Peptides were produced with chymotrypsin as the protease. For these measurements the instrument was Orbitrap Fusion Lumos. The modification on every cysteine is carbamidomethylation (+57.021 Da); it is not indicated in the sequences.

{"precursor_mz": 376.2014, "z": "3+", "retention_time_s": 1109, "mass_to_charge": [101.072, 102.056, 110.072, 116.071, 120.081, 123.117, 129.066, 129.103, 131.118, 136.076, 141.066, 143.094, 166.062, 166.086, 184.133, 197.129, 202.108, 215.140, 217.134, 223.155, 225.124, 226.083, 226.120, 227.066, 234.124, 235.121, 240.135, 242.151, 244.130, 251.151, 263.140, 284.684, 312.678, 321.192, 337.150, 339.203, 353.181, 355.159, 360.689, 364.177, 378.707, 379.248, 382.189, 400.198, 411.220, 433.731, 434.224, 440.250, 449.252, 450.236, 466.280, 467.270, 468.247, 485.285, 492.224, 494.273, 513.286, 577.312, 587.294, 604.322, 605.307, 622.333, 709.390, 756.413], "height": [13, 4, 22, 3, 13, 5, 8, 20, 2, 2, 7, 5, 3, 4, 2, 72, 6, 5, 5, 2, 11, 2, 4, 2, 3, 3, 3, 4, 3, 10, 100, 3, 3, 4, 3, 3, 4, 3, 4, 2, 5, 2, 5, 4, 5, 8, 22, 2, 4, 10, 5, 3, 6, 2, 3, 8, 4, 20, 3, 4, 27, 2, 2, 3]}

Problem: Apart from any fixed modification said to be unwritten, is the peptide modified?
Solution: None to report.

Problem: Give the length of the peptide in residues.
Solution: It contains 9 residues.

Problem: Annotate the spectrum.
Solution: 166.09 -> y1, 263.14 -> y2, 400.20 -> y3, 513.29 -> y4, 321.19 -> y5^2, 756.41 -> y6, 378.71 -> y6^2, 382.19 -> y3-H2O, 312.68 -> y5-NH3^2, 433.73 -> y7-H2O^2, 434.22 -> y7-NH3^2, 225.12 -> b2-H2O, 353.18 -> b3-H2O, 709.39 -> b6-H2O, 102.06 -> a1, 215.14 -> a2, 223.16 -> internal-IH-CO, 235.12 -> internal-HP, 242.15 -> internal-LQ, 244.13 -> internal-DK, 251.15 -> internal-IH, 379.25 -> internal-KIH, 494.27 -> internal-DKIH, 101.07 -> Imm-Q, 110.07 -> Imm-H, 120.08 -> Imm-F

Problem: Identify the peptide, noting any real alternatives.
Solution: ELQDKIHPF
Conf.: near certain, 99%